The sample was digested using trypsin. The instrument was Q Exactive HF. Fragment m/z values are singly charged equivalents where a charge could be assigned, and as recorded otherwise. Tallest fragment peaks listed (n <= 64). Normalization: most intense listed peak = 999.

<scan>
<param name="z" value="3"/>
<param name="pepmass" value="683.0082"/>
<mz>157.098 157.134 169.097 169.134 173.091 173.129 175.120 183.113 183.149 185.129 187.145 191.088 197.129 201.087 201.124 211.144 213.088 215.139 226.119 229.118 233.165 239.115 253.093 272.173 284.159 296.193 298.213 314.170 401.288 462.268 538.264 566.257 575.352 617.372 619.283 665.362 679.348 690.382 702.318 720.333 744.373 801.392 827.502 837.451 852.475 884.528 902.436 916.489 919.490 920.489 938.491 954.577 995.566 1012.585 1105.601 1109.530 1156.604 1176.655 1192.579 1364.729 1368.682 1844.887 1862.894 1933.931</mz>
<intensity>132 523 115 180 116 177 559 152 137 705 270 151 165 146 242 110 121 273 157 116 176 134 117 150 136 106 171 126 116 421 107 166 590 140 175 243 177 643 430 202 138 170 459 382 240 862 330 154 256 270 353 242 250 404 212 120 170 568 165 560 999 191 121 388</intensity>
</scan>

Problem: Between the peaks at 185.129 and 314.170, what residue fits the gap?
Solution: Gap: 129.041 | Match: glutamate (E) | Residue mass: 129.043

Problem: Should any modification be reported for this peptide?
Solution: No, there is none to report.

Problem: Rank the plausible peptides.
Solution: IAELDHPDFATFDLSSLR
Conf.: 99%

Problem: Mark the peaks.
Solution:
a2: 157.13
AT internal: 173.09
LS-CO internal: 173.13
y1: 175.12
LS-H2O internal: 183.11
b2: 185.13
AE internal: 201.09
LS internal: 201.12
PD internal: 213.09
LD internal: 229.12
DH internal: 253.09
b3: 314.17
y4: 462.27
y5: 575.35
b6: 679.35
y6: 690.38
y13-H2O++: 744.37
y7: 837.45
y8-H2O: 920.49
y8: 938.49
b10: 1109.53
y10: 1156.60
y12: 1368.68
y16-H2O: 1844.89
y16: 1862.89
y17: 1933.93

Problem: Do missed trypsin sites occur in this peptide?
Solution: No missed sites.

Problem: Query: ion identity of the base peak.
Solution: Ion: y12. m/z: 1368.682. Corresponds to the last 12 residues (PDFATFDLSSLR), charge 1+.